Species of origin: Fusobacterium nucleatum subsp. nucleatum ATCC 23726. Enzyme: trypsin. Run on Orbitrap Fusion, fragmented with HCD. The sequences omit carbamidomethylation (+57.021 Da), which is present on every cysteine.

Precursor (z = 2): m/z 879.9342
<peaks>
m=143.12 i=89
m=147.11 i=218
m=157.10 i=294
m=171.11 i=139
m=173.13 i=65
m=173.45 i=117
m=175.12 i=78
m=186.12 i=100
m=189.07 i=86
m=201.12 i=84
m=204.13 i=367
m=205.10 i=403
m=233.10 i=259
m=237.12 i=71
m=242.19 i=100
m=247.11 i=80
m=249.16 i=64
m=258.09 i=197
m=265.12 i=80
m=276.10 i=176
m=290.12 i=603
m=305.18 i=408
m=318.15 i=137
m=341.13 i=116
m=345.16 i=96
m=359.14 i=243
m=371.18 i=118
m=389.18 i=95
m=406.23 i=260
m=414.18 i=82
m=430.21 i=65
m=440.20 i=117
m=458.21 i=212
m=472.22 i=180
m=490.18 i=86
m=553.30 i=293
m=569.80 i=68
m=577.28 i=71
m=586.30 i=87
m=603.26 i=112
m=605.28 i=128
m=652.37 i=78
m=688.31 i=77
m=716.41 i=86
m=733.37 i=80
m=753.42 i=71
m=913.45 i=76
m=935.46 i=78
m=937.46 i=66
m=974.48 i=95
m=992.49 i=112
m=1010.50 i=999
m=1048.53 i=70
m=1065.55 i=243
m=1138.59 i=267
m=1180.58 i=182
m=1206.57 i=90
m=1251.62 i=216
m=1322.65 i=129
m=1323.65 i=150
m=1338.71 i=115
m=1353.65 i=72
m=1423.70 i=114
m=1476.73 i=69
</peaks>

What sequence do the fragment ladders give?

With a charge of 2+, the precursor at m/z 879.9342 amounts to 1757.854 Da as a neutral molecule.

Start at 19.018 (water plus a proton) and follow the y series from the C-terminus:
y1 147.11: +128.09 = K
y2 204.13: +57.02 = G
y3 305.18: +101.05 = T
y4 406.23: +101.05 = T
y5 553.30: +147.07 = F
y6 652.37: +99.07 = V
y7 753.42: +101.05 = T
y8 913.45: +160.03 = C(+57.02)
y9 1010.50: +97.05 = P
y10 1138.59: +128.09 = K
y12 1338.71: +200.12 = a mass that would fit L/I + S, or T + V
Interval from the last y ion to the full peptide (MH+): 420.15 = a stretch of undetermined residues

The b series is read from the N-terminus and starts from a proton (1.007):
b2 233.10: +232.09 = a mass that would fit M + T
b3 290.12: +57.02 = G
b ion 1206.57: +916.45 = a stretch of undetermined residues

Joining the ladders at b 290.12 and y 1338.71: 131.04 = M

What the steps support is (232.09 Da)GM(200.12 Da)KPCTVFTTGK; they leave the rest open.

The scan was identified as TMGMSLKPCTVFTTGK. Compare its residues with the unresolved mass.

Gap 232.09 -> TM (232.088)
Gap 200.12 -> SL (200.116)
Peptide mass: 1757.851 Da (calculated).

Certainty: 0.99
Peak labels: 147.11: y1, 204.13: y2, 305.18: y3, 406.23: y4, 553.30: y5, 652.37: y6, 753.42: y7, 913.45: y8, 1010.50: y9, 1138.59: y10, 569.80: y10^2+, 1338.71: y12, 233.10: b2, 290.12: b3, 1206.57: b11, 186.12: y2-H2O, 992.49: y9-H2O, 490.18: b5-H2O, 603.26: b6-H2O, 205.10: a2, 173.13: int SL-CO, 189.07: int MG, 201.12: int SL, 242.19: int LK, 258.09: int PC, 276.10: int GMS, 341.13: int PCT-H2O, 359.14: int PCT, 389.18: int GMSL, 458.21: int PCTV, 605.28: int PCTVF